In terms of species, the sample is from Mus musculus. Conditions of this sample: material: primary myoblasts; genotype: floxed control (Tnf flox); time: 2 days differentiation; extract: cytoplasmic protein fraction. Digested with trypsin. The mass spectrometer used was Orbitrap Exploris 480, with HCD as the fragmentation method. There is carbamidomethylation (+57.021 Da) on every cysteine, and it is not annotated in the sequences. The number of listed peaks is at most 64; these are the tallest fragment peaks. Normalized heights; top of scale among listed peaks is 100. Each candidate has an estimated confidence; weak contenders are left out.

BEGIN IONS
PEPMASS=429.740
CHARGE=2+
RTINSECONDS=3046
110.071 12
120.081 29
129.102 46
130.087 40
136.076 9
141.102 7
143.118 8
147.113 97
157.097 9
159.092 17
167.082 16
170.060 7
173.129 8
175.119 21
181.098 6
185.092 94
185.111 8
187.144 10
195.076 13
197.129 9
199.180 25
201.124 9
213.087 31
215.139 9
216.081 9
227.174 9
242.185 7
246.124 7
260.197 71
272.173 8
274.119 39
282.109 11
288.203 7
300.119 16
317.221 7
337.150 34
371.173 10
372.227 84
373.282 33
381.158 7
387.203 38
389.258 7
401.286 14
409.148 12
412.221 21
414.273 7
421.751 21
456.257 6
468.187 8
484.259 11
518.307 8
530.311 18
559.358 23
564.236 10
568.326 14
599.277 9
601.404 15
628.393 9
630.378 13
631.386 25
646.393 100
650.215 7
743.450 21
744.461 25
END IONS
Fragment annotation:
mz,ion
147.11,y1
260.20,y2
373.28,y3
559.36,y4
646.39,y5
743.45,y6
372.23,y6++
213.09,b2
300.12,b3
599.28,b5
129.10,y1-H2O
130.09,y1-NH3
242.19,y2-H2O
195.08,b2-H2O
282.11,b3-H2O
468.19,b4-H2O
185.09,a2
199.18,internal-II-CO
227.17,internal-II
246.12,internal-SW-CO
274.12,internal-SW
371.17,internal-PSW
387.20,internal-SWI
484.26,internal-PSWI
159.09,Imm-W
Candidates:
* DPSWIIK (99%)
Modified residues: none
Elemental formula: C41H63N9O11
Monoisotopic mass: 857.4647 Da
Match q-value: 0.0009
From protein: Presequence protease, mitochondrial (Pitrm1, Q8K411)
Protein positions: 1030-1036
Species: Mus musculus
Measured neutral mass: 857.465 Da